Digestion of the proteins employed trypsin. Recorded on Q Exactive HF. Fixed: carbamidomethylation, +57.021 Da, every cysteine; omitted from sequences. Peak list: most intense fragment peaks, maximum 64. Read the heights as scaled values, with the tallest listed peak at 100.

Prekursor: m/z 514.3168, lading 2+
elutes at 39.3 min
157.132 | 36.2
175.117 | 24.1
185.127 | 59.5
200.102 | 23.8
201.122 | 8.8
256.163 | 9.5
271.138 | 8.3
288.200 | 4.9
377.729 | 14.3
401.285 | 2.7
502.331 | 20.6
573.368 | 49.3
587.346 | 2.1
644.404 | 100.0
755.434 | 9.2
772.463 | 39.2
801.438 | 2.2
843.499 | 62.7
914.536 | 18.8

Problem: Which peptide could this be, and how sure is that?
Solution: LAAQAATLLR, 99%

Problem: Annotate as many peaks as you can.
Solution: 157.13 a2, 175.12 y1, 185.13 b2, 200.10 internal-AQ, 256.16 b3, 271.14 internal-AAQ, 288.20 y2, 377.73 y7-H2O++, 401.29 y3, 502.33 y4, 573.37 y5, 644.40 y6, 755.43 y7-NH3, 772.46 y7, 843.50 y8, 914.54 y9

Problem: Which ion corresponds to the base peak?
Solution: That peak, m/z 644.404, is y6: the last 6 residues (AATLLR), charge 1+.

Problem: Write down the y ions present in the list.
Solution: y1, y2, y3, y4, y5, y6, y7, y8 and y9.